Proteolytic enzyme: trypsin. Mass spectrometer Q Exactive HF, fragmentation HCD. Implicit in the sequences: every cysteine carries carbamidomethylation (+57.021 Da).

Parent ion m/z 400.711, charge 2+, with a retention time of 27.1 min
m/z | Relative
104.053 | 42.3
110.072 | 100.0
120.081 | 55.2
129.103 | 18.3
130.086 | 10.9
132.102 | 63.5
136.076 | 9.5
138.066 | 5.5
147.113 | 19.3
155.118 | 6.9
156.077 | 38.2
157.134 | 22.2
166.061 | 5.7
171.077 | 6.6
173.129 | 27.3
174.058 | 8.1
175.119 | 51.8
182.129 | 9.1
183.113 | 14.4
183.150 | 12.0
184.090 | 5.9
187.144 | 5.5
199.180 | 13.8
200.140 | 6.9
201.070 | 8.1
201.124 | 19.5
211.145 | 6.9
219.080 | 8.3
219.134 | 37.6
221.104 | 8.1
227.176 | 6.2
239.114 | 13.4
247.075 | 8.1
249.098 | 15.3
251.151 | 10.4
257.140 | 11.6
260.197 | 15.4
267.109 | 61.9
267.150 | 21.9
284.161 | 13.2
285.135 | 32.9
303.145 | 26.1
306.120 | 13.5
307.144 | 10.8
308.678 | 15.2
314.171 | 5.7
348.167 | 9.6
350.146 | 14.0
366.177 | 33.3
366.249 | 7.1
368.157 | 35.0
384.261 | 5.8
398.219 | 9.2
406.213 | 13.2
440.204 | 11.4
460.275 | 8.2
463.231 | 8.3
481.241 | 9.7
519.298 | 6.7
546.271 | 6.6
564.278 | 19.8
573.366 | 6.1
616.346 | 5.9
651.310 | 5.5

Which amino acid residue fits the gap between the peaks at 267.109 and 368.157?
The residue matching the gap of 101.048 is threonine (T), residue mass 101.048.

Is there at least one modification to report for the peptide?
The answer is no.

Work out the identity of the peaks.
132.102 -> y1, 219.134 -> y2, 267.109 -> b2, 368.157 -> b3, 481.241 -> b4, 201.124 -> y2-H2O, 249.098 -> b2-H2O, 350.146 -> b3-H2O, 463.231 -> b4-H2O, 564.278 -> b5-H2O, 651.310 -> b6-H2O, 239.114 -> a2, 110.072 -> immonium H

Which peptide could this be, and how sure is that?
HETLTSL
Assignment confidence: 98%

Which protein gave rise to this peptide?
Protein FAM162A (FAM162A, Q96A26), residues 129 to 135.

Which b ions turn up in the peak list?
b2, b3 and b4.

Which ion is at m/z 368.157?
m/z 368.157 is labelled b3, which refers to the first 3 residues (HET), charge 1+.

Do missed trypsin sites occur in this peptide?
No site was missed.